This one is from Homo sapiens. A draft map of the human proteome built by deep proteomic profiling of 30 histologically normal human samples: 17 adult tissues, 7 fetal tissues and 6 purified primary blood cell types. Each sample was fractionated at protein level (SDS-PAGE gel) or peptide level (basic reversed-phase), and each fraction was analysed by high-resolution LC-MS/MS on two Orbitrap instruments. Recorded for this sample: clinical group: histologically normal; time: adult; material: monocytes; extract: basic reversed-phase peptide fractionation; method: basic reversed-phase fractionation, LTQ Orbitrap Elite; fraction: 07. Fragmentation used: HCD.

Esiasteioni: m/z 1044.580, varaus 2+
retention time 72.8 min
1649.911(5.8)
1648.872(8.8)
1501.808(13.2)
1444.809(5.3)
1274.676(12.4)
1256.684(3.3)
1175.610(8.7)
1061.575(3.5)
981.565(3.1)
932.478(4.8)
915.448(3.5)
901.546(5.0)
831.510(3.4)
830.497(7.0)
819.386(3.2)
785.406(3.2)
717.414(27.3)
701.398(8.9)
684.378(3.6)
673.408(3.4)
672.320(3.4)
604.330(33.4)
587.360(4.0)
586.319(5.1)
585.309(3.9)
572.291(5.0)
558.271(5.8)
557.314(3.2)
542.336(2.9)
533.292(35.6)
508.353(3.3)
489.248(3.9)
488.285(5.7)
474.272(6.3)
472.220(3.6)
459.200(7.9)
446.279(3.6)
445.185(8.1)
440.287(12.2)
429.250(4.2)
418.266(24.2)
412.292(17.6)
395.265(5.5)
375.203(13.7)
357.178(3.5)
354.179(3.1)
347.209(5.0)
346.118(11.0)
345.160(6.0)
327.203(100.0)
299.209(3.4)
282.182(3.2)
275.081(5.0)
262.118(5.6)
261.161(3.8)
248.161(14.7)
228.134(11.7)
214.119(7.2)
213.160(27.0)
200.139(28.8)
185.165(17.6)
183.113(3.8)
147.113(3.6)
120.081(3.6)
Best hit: LVNIFGGIVNC[+57.0215]AIIAN[+0.9840]GITK (confidence 99%)
Theoretical neutral mass: 2087.1449 Da; Share of listed intensity explained: 82%; Bond coverage: 15 of 19; Protein match: Succinate--CoA ligase [GDP-forming] subunit beta, mitochondrial (SUCLG2, Q96I99); Location: 359-378; Order taken from the database: L1-V2, C11-A12, G17-I18
Ion assignments: 120.08 (immonium F) | 147.11 (y1) | 185.17 (a2) | 200.14 (internal NI-CO) | 213.16 (b2) | 214.12 (internal VN) | 228.13 (internal NI) | 248.16 (y2) | 261.16 (internal IF) | 262.12 (internal FGG) | 275.08 (internal NC[+57.0215]) | 299.21 (a3) | 327.20 (b3) | 345.16 (internal C[+57.0215]AI) | 346.12 (internal NC[+57.0215]A) | 357.18 (internal IAN[+0.9840]G) | 375.20 (internal NIF) | 412.29 (a4) | 418.27 (y4) | 440.29 (b4) | 445.19 (internal VNC[+57.0215]A) | 459.20 (internal NC[+57.0215]AI) | 474.27 (internal VNIF) | 533.29 (y5) | 586.32 (y6-H2O) | 587.36 (b5) | 604.33 (y6) | 673.41 (a7) | 684.38 (b7-NH3) | 701.40 (b7) | 717.41 (y7) | 830.50 (y8) | 1061.58 (y10) | 1175.61 (y11) | 1274.68 (y12) | 1501.81 (y15) | 1648.87 (y16)